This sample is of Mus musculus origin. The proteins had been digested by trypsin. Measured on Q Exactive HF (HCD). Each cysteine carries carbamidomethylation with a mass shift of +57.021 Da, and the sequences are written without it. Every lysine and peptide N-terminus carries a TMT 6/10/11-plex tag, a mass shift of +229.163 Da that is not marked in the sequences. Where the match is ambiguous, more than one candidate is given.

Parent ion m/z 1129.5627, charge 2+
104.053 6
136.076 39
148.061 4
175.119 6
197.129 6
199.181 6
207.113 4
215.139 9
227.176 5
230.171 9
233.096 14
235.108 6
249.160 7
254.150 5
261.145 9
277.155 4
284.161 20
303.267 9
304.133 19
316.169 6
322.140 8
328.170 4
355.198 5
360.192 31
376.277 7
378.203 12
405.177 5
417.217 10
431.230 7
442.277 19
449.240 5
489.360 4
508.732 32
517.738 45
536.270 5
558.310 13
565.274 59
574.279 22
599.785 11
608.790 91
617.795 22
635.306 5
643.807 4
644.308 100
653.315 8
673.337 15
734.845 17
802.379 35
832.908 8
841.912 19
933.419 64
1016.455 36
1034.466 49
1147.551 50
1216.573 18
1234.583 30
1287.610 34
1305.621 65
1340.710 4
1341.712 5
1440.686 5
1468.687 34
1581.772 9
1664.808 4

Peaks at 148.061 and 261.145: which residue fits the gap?
The interval measures 113.084 and matches leucine or isoleucine (L/I), residue mass 113.084.

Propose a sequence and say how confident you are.
GGVDDEMTLSAYITMALLE - 99%

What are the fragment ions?
b(11) at 1305.621, b(7) at 933.419, b(9) at 1147.551, b(8) at 1034.466, immonium Y at 136.076, b(8)-H2O at 1016.455, b(6) at 802.379, b(11)-H2O at 1287.610, b(12) at 1468.687, internal YIT-H2O at 360.192, b(10) at 1234.583, internal TMA at 304.133, b(10)-H2O at 1216.573, b(5) at 673.337, internal MT at 233.096, b(4) at 558.310, internal YIT at 378.203, internal ITMA at 417.217, internal TL at 215.139, whole tag at 230.171, y(2) at 261.145, b(13) at 1581.772, internal SAY at 322.140, internal YI-CO at 249.160, immonium M at 104.053, internal AY at 235.108, internal MAL at 316.169, internal LL-CO at 199.181, internal TL-H2O at 197.129, a(12) at 1440.686, internal LL at 227.176, internal AYIT at 449.240, internal YI at 277.155, internal AY-CO at 207.113, b(14)-H2O at 1664.808, y(1) at 148.061

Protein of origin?
Murinoglobulin-1 (Mug1, P28665), residues 1095 to 1113; it is shared, with other genes numbering 1.

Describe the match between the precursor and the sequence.
Calculation gives m/z 1129.5603, hence an error of +2.1 ppm.

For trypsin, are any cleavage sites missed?
None.